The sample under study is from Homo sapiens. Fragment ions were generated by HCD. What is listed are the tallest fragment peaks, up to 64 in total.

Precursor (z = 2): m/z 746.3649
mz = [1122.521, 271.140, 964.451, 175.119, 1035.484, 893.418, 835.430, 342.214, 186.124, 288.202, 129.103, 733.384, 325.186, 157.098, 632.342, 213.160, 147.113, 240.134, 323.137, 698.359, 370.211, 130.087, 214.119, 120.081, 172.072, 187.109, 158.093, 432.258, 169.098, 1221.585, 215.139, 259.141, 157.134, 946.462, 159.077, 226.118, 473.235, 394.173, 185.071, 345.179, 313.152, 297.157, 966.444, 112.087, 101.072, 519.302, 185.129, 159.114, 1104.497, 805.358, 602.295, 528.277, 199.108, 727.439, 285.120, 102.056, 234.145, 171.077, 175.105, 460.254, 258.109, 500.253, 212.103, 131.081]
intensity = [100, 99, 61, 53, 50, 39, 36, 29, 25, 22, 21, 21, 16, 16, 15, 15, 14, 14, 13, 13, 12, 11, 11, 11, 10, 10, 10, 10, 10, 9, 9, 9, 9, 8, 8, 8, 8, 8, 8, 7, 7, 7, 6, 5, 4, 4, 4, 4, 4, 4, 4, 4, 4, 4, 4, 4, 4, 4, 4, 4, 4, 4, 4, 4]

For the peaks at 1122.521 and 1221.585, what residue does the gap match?
The spacing comes out at 99.064. That corresponds to valine (V), residue mass 99.068.

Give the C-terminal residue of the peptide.
Arginine (R).

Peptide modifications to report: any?
Yes, this peptide carries carbamidomethylation on C8.

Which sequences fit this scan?
VGNVSAAC[Carbamidomethyl]TSQELR, confident

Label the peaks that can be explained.
y10 at 1122.521; b3 at 271.140; y8 at 964.451; y1 at 175.119; y9 at 1035.484; y7 at 893.418; a4 at 342.214; int NV-CO at 186.124; y2 at 288.202; a2 at 129.103; y6 at 733.384; b2 at 157.098; y5 at 632.342; b4 at 370.211; int NV at 214.119; int GN at 172.072; int VS at 187.109; y1-NH3 at 158.093; int VS-H2O at 169.098; y11 at 1221.585; int SA at 159.077; R-NH3 immonium at 112.087; Q immonium at 101.072; int VS-CO at 159.114; y10-H2O at 1104.497; y11-H2O 2+ at 602.295; b6 at 528.277; E immonium at 102.056; int QE at 258.109; int SA-CO at 131.081

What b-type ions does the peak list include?
b2, b3, b4 and b6.